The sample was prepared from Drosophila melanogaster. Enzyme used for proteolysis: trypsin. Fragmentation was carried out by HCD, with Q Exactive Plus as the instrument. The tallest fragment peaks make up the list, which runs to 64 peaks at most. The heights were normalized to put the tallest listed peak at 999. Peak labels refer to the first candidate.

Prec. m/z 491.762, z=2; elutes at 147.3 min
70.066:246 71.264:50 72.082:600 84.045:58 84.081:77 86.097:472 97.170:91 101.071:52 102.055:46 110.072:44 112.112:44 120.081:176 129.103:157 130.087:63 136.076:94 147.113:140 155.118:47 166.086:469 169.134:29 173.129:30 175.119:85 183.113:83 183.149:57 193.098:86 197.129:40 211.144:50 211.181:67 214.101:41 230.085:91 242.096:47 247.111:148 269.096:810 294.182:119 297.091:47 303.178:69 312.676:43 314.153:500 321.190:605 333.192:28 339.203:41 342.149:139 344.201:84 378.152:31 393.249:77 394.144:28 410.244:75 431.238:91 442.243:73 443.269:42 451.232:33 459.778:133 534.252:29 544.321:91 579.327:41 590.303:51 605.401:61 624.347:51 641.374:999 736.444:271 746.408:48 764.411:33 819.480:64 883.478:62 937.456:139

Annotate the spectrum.
175.119 (y(1)); 303.178 (y(2)); 431.238 (y(3)); 544.321 (y(4)); 641.374 (y(5)); 321.190 (y(5)++); 342.149 (b(2)); 624.347 (y(5)-NH3); 312.676 (y(5)-NH3++); 314.153 (a(2)); 339.203 (PLQ internal); 70.066 (imm(P)); 84.045 (imm(Q-NH3)); 86.097 (imm(L/I)); 101.071 (imm(Q))

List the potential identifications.
* C[+125.0477]LPLQQR	98%
Probable second peptide in the scan: VM[+15.9949]MLVVFK (2+), giving 147.113 (y(1)); 247.111 (b(2)); 294.182 (y(2)); 378.152 (b(3)); 393.249 (y(3)); 590.303 (b(5)); 605.401 (y(5)); 736.444 (y(6)); 883.478 (y(7))